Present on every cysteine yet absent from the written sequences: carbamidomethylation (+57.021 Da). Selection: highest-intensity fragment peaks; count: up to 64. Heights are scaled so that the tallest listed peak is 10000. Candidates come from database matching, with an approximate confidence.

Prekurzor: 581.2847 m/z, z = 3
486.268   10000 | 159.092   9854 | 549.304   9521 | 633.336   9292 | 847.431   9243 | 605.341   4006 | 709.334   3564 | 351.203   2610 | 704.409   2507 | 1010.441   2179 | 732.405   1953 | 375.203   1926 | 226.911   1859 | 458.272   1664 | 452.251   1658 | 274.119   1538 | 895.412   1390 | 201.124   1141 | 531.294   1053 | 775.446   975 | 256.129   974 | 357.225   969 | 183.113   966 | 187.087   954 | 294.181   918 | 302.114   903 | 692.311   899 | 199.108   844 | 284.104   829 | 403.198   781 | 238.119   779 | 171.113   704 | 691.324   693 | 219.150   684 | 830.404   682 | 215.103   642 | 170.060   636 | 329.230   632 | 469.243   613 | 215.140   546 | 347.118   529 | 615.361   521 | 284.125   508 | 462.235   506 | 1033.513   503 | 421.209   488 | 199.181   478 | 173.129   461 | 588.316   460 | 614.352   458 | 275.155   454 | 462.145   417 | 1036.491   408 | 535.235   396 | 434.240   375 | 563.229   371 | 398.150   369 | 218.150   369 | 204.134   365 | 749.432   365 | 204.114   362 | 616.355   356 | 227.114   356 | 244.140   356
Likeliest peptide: RSIQ[Deamidated]FVDWCPTGFK, confident, 99%
Formula: C80H116N20O22S
Monoisotopic mass: 1740.8294 Da
Precursor error: +1.7 ppm
Share of listed intensity explained: 85%
Cleavages seen: 11 of 13
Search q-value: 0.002
Measured neutral mass: 1740.832 Da
Order not fixed by the main ion series: R1-S2, F13-K14
Peak identities:
294.181: y2
351.203: y3
452.251: y4
549.304: y5
275.155: y5 2+
709.334: y6
895.412: y7
1010.441: y8
244.140: b2
357.225: b3
486.268: b4
633.336: b5
732.405: b6
847.431: b7
1033.513: b8
434.240: y4-H2O
531.294: y5-H2O
691.324: y6-H2O
692.311: y6-NH3
227.114: b2-NH3
469.243: b4-NH3
830.404: b7-NH3
329.230: a3
458.272: a4
605.341: a5
704.409: a6
171.113: PT-CO internal
173.129: SI-CO internal
183.113: SI-H2O internal
199.108: PT internal
201.124: SI internal
215.103: VD internal
238.119: PTG-H2O internal
256.129: PTG internal
274.119: DW-CO internal
302.114: DW internal
347.118: WC internal
403.198: PTGF internal
462.145: DWC internal
159.092: imm W

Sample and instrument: Peptides were generated by digestion with trypsin. Mass spectrometer: Orbitrap Exploris 480. Fragmentation method: HCD.